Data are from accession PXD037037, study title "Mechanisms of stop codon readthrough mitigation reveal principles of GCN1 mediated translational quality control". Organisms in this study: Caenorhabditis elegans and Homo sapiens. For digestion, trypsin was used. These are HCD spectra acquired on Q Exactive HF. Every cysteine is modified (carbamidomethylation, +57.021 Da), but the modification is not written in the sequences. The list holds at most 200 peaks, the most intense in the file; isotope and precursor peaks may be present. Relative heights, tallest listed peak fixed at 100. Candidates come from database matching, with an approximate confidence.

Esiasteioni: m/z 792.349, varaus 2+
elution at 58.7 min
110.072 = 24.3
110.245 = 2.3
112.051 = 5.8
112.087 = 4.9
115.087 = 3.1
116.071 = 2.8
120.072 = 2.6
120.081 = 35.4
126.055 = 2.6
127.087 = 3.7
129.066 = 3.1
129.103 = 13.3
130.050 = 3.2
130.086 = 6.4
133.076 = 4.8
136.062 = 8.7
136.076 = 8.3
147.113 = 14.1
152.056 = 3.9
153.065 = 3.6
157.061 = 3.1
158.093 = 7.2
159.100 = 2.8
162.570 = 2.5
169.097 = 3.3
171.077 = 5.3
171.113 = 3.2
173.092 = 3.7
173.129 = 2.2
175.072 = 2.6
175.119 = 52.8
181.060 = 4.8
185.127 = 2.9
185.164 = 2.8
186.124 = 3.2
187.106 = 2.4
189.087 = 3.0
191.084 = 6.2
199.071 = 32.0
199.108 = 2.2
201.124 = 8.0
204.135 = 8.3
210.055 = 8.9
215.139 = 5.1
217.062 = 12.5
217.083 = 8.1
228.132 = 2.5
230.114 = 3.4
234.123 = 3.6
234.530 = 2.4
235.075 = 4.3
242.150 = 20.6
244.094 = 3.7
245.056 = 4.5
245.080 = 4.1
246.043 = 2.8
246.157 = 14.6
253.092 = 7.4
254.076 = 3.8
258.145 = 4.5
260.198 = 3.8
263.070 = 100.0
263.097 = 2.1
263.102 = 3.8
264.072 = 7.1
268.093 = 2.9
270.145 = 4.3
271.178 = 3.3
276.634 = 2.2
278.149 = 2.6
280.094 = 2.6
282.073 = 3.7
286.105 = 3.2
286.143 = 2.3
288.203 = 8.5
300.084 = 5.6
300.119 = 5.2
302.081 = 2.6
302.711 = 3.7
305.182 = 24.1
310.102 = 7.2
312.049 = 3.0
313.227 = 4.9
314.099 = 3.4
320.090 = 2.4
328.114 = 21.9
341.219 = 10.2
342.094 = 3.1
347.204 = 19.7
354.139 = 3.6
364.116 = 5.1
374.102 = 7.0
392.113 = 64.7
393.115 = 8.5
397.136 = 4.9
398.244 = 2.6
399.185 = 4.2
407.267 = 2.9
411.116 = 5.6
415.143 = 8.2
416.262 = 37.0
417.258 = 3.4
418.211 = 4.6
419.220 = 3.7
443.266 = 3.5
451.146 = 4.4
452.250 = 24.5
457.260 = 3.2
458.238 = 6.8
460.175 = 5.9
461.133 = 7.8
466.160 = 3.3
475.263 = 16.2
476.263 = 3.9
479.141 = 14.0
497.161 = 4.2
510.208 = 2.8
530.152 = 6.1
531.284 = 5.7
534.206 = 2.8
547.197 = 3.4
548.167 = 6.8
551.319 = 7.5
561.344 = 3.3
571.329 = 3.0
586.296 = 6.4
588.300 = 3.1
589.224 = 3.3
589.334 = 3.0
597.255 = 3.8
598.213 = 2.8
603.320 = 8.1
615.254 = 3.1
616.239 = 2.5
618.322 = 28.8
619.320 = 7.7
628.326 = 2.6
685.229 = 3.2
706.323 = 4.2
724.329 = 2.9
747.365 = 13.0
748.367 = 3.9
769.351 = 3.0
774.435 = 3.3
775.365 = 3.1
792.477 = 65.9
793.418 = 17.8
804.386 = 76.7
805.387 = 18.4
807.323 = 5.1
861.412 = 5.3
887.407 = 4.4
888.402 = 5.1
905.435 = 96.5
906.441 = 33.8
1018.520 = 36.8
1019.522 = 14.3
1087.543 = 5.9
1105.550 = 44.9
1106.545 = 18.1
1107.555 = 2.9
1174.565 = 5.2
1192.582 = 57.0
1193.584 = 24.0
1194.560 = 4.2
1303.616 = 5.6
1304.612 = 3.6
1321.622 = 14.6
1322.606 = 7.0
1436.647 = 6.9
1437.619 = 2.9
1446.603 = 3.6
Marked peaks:
- 263.070: b2
- 905.435: y8
- 804.386: y7
- 392.113: b3
- 1192.582: y11
- 175.119: y1
- 1105.550: y10
- 416.262: y3
- 1018.520: y9
- 906.441: y8 13C
- 199.071: b2-64
- 618.322: y5
- 1193.584: y11 13C
- 328.114: b3-64
- 242.150: internal QI
- 805.387: y7 13C
- 1106.545: y10 13C
- 1321.622: y12
- 1019.522: y9 13C
- 479.141: b4
- 747.365: y6
- 393.115: b3 13C
- 288.203: y2
- 415.143: b4-64
- 217.083: internal ES
- 201.124: internal SL
- 461.133: b4-18
- 619.320: y5 13C
- 158.093: y1-17
- 264.072: b2 13C
- 374.102: b3-18
- 1436.647: y13
- 548.167: b5-18
- 1087.543: y10-18
- 531.284: y4
- 1303.616: y12-18
- 1174.565: y11-18
- 364.116: a3
- 888.402: y8-17
- 215.139: internal LT
- 112.087: R-17 immonium
- 451.146: a4
- 235.075: a2
- 748.367: y6 13C
- 244.094: internal DQ
- 1304.612: y12-18 13C
- 271.178: y2-17
- 157.061: internal SS-18
- 189.087: internal ES-28
- 1107.555: y10 13C2
- 175.072: internal SS
- 173.129: internal SL-28
Best hit: M(ox)DESSLTGESDQIR
How sure: 99%
Not ruled out: none
Modifications: oxidation on M1 | Formula: C61H102N18O29S | Theoretical neutral mass: 1582.6781 Da | Matched intensity: 58% | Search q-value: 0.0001 | Protein: Calcium-transporting ATPase (mca-3, O76832) | Neutral mass: 1582.683 Da